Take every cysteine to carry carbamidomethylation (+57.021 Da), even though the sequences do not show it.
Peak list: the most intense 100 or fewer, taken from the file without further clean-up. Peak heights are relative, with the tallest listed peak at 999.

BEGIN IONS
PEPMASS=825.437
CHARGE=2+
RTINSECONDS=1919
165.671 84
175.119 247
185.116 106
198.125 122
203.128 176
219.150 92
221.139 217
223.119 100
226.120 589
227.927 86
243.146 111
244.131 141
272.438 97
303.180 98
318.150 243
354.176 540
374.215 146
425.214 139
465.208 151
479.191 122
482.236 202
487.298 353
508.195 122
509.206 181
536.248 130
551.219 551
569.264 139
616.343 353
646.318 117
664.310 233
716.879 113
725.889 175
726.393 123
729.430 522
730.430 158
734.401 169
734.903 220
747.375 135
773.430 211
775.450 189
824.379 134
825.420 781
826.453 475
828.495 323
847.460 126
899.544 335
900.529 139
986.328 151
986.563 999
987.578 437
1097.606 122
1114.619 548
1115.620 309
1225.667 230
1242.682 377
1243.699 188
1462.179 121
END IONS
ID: [-17.0265]-QAPQQQSAVLELAQR 99%
Modified residues: cyclisation to pyroglutamate on the N-terminus
Elemental formula: C70H116N22O24
Explained intensity: 56%
Backbone bonds with an ion: 12 of 14
Observed mass: 1648.859 Da
Stretches of unproven order: Q1-A2, P3-Q4
Annotation: [(986.56, "y9"), (226.12, "int(PQ)"), (1114.62, "y10"), (354.18, "int(PQQ)"), (729.43, "y6"), (1242.68, "y11"), (487.30, "y4"), (616.34, "y5"), (899.54, "y8"), (828.50, "y7"), (1115.62, "y10 iso1"), (175.12, "y1"), (664.31, "b6"), (1225.67, "y11-NH3"), (734.90, "y13++ iso1"), (482.24, "int(PQQQ)"), (725.89, "y13-NH3++"), (734.40, "y13++"), (730.43, "y6 iso1"), (374.22, "y3"), (425.21, "int(APQQ)"), (536.25, "b5"), (726.39, "y13-NH3++ iso1"), (1097.61, "y10-NH3"), (198.13, "int(PQ-CO)"), (303.18, "y2")]

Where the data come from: Digestion enzyme: trypsin. MS/MS on Orbitrap Exploris 240, fragmentation by HCD.